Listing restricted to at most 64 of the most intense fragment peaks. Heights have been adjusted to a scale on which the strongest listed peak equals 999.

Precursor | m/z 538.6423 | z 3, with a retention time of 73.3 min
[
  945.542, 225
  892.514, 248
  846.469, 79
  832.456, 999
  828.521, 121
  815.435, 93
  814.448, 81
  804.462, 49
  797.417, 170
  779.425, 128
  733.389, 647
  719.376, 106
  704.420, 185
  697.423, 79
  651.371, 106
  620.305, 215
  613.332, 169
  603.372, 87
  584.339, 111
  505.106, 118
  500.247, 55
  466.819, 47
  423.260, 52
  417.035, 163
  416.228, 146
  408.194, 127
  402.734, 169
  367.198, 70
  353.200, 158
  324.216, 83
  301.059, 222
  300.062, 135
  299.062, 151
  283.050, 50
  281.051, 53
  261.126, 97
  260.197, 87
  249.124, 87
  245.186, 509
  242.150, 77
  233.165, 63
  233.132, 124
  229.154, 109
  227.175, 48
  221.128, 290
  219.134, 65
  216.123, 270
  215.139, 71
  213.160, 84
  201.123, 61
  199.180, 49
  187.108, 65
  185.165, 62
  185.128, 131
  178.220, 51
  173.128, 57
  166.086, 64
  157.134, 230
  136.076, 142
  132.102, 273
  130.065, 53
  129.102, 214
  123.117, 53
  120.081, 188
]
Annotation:
| m/z | ion |
|---|---|
| 260.197 | y2 |
| 603.372 | y5 |
| 704.420 | y6 |
| 500.247 | b4 |
| 613.332 | b5 |
| 797.417 | b7 |
| 129.102 | y1-H2O |
First choice: DERVLPSITTEILK (90%)
Mods: none | Monoisotopic mass: 1612.9036 Da | Precursor mass error: +0.9 ppm | Bonds covered: 6 of 13 | Measured neutral mass: 1612.905 Da | Stretches of unproven order: D1-V4, P6-S7, T10-I12, L13-K14

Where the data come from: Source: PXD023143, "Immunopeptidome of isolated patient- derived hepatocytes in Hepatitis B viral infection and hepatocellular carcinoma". The sample analysed here came from Homo sapiens. Recorded for this sample: extract: HLA-I bound peptides (immunoprecipitation). Undigested sample; no protease applied. Measured on Orbitrap Fusion Lumos (HCD).